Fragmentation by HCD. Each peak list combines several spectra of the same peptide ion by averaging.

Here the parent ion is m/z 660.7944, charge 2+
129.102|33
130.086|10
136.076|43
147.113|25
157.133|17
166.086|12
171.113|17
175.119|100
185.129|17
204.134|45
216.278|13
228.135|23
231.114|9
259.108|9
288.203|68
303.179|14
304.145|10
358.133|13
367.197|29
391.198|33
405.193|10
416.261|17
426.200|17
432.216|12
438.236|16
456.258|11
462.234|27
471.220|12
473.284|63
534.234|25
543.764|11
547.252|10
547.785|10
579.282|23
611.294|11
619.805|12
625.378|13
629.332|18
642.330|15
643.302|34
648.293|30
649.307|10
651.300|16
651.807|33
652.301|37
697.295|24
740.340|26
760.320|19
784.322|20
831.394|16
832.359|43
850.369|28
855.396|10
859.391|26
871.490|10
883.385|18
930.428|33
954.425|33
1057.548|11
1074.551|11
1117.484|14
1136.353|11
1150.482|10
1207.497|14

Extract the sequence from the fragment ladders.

With m/z 660.7944 and charge 2+, the precursor has a neutral mass of 1319.574 Da.

y series, C-terminal residue first, counted from water plus a proton (19.018):
y1 175.119: +156.101 = R
y2 303.179: +128.060 = Q
y3 432.216: +129.037 = E
y4 547.252: +115.036 = D
y5 648.293: +101.041 = T
y 850.369: +202.076 = maybe A + M, or C + V, or D + S, or T + T; order not shown
y 1150.482: +300.113 = maybe H + Y, or N + W; order not shown
y 1207.497: +57.015 = G
Gap from the last y ion to MH+: 113.08 = L/I

b ladder, starting at 1.007 for a proton, read from the N-terminus:
b2 171.113: +170.106 = maybe A + V, or G + L/I; order not shown
b 471.220: +300.107 = maybe H + Y, or N + W; order not shown

That gives LG{300.107}{202.076}TDEQR; these steps do not settle the rest. L stands for leucine or isoleucine, which have the same mass.

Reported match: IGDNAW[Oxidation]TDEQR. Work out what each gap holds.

Gap 300.107 -> DNA (300.107)
Gap 202.076 -> W[Oxidation] (202.074)
Whole peptide: calculated 1319.574 Da, measured 1319.574.

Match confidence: very strong
Fragment annotation: y(1) 175.119; y(2) 303.179; y(3) 432.216; y(4) 547.252; y(5) 648.293; y(6) 850.369; y(9) 1150.482; y(10) 1207.497; b(2) 171.113; b(5) 471.220; y(6)-H2O 832.359; int. GDNA 358.133; y(5) isotope 649.307